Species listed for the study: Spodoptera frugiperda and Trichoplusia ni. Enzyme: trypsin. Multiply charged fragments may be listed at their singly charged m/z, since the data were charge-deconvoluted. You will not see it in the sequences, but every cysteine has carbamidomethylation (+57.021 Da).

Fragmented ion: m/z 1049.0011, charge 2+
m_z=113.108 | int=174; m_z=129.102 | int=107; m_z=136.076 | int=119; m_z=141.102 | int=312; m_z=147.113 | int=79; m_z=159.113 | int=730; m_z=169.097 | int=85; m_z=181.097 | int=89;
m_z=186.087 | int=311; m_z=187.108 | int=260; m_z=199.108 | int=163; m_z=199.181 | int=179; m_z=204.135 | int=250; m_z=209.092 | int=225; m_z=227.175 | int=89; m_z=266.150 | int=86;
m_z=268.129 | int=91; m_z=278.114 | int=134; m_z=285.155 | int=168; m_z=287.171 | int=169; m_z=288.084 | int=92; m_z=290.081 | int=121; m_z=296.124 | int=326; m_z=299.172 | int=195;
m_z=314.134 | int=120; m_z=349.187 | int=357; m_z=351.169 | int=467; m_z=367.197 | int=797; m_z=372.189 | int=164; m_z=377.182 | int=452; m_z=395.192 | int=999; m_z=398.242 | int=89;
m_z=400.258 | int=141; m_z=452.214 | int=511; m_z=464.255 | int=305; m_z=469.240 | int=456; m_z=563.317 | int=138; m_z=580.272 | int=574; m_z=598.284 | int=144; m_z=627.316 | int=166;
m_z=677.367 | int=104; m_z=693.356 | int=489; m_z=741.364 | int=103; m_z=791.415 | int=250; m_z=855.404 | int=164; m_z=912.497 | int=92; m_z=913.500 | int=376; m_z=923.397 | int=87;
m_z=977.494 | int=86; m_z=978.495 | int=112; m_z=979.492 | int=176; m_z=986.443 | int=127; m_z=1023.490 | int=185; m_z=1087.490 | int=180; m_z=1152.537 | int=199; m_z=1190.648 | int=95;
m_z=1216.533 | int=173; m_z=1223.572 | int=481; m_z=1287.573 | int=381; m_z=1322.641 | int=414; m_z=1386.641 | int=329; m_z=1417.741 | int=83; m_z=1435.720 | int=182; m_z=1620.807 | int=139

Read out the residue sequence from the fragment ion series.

The precursor m/z of 1049.0011 at charge 2+ translates to a neutral mass of 2095.988 Da.

We read the y series from the C-terminus, starting from water plus a proton (19.018):
y1 147.113: +128.095 = K
y2 204.135: +57.022 = G
y3 351.169: +147.034 = M(+15.99)
y4 464.255: +113.086 = L/I
y5 627.316: +163.061 = Y
y6 741.364: +114.048 = N
y7 855.404: +114.040 = N
y8 986.443: +131.039 = M
y9 1087.490: +101.047 = T
y10 1216.533: +129.043 = E
y11 1287.573: +71.040 = A
y12 1386.641: +99.068 = V
Taking the last y ion from MH+ leaves 710.35 = an unassigned stretch

b series from the N-terminal end, starting value H+ (1.007):
b 314.134: +313.127 = an unassigned stretch
b 598.284: +284.150 = perhaps Q + R (order unknown)

From b 598.284, y 1386.641 and the neutral mass: 113.08 = L/I

Partial sequence: [313.127][284.150]LVAETMNNYLM(ox)GK. L = Leu or Ile.

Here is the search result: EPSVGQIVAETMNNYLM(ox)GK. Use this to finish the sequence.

EPS accounts for the 313.127 gap (calc. 313.127).
VGQ accounts for the 284.150 gap (calc. 284.148).
Calculated mass 2095.992 Da; observed 2095.988 Da.

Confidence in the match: 0.99
Fragment assignments: 129.102: y1-H2O; 136.076: imm. Y; 147.113: y1; 186.087: internal GQ; 187.108: y2-NH3; 199.108: a2; 204.135: y2; 209.092: b2-H2O; 278.114: internal NY; 285.155: internal VGQ; 287.171: y3-CH4SO; 296.124: b3-H2O; 299.172: internal GQI; 314.134: b3; 351.169: y3; 372.189: internal SVGQ; 395.192: b4-H2O; 398.242: internal VGQI; 400.258: y4-CH4SO; 452.214: b5-H2O; 464.255: y4; 469.240: internal PSVGQ; 563.317: y5-CH4SO; 580.272: b6-H2O; 598.284: b6; 627.316: y5; 677.367: y6-CH4SO; 693.356: b7-H2O; 741.364: y6; 791.415: y7-CH4SO; 855.404: y7; 986.443: y8; 1023.490: y9-CH4SO; 1087.490: y9; 1152.537: y10-CH4SO; 1216.533: y10; 1223.572: y11-CH4SO; 1287.573: y11; 1322.641: y12-CH4SO; 1386.641: y12; 1435.720: y13-CH4SO; 1620.807: y15-CH4SO